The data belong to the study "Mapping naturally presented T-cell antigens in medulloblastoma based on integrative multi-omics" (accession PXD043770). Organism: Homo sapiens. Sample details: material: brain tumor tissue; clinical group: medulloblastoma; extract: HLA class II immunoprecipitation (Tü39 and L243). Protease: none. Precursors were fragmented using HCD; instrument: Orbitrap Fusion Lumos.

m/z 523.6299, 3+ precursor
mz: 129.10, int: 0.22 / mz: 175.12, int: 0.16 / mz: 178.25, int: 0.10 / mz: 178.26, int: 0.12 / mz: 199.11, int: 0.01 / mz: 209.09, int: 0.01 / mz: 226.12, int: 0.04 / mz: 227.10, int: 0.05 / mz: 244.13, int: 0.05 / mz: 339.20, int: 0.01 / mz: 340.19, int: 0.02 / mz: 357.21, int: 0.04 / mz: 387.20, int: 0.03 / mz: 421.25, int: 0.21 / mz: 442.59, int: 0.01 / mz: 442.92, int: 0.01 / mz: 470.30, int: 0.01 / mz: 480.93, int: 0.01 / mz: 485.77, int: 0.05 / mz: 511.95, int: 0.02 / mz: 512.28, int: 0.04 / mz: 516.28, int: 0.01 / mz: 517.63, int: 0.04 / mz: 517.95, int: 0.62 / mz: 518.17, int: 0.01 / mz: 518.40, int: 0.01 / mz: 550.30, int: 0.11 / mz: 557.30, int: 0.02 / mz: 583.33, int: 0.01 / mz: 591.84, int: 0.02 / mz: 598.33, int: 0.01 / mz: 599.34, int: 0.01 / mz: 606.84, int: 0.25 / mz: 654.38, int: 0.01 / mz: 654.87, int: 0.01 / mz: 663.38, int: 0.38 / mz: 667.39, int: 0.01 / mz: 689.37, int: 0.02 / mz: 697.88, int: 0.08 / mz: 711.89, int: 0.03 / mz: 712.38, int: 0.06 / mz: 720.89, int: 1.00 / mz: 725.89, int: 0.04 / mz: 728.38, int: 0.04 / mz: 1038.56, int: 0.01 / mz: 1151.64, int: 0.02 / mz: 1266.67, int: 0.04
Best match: KDILEEKRAVPDR (very strong)
Calculated monoisotopic mass: 1567.8682 Da; Mass error: -0.2 ppm; Matched intensity: 83%; Bond coverage: 9 of 12; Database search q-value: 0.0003; Protein match: HLA class II histocompatibility antigen, DP beta 1 chain (HLA-DPB1, P04440); Neutral mass: 1567.868 Da
Ion assignments:
175.12: y1
226.12: b2-H2O
227.10: b2-NH3
244.13: b2
339.20: b3-H2O
340.19: b3-NH3
357.21: b3
387.20: y3
421.25: y7++
442.59: y11+++
442.92: y11+++ M+1
470.30: b4
480.93: y12+++
485.77: y8++
517.63: p-H2O+++
517.95: p-NH3+++
550.30: y9++
557.30: y5
583.33: b10-NH3++
591.84: b10++
598.33: y10-NH3++
599.34: b5
606.84: y10++
654.38: y11-H2O++
654.87: y11-NH3++
663.38: y11++
689.37: b12-NH3++
697.88: b12++
711.89: y12-H2O++
712.38: y12-NH3++
720.89: y12++
728.38: b6